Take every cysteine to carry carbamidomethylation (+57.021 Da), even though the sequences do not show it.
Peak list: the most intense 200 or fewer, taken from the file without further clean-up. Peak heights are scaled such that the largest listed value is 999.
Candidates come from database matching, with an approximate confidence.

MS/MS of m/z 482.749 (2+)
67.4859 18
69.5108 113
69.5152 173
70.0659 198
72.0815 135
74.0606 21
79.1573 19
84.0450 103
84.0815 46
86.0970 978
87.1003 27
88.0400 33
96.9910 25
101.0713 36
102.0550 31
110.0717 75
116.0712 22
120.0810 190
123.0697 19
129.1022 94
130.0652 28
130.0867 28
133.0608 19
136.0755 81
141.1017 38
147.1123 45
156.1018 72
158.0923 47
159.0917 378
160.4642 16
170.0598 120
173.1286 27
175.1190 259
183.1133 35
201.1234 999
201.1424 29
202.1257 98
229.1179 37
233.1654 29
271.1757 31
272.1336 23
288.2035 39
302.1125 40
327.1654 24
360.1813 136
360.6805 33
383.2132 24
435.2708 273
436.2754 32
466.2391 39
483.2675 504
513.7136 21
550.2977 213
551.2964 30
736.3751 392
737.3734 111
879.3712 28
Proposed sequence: DIWDFLR
Confidence: almost certain, 98%
Elemental formula: C46H65N11O12
Monoisotopic mass: 963.4814 Da
Explained intensity: 65%
Cleavages seen: 5 of 6
Source protein: FAD synthase (FLAD1, Q8NFF5)
Residues: 524-530
Observed mass: 963.483 Da
Assigned peaks: 175.1190 y1; 288.2035 y2; 435.2708 y3; 550.2977 y4; 736.3751 y5; 229.1179 b2; 158.0923 y1-NH3; 271.1757 y2-NH3; 360.1813 y5-NH3²⁺; 88.0400 a1; 201.1234 a2; 302.1125 int WD; 86.0970 immonium L/I; 120.0810 immonium F; 159.0917 immonium W; 87.1003 immonium L/I iso1; 202.1257 a2 iso1; 360.6805 y5-NH3²⁺ iso1; 436.2754 y3 iso1; 551.2964 y4 iso1; 737.3734 y5 iso1

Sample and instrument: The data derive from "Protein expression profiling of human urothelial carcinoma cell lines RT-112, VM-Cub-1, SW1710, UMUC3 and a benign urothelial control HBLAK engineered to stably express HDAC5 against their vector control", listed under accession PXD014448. The sample originates from Homo sapiens. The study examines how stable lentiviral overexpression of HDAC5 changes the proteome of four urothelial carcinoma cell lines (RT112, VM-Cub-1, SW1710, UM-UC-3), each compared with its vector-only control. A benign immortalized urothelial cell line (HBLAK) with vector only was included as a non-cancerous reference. Conditions of this sample: strain: RT-112; material: cultured cells; genotype: empty vector control; health: urothelial carcinoma; medium: DMEM GlutaMAX with 10% fetal calf serum. Digestion was done with trypsin. These are HCD spectra acquired on Q Exactive.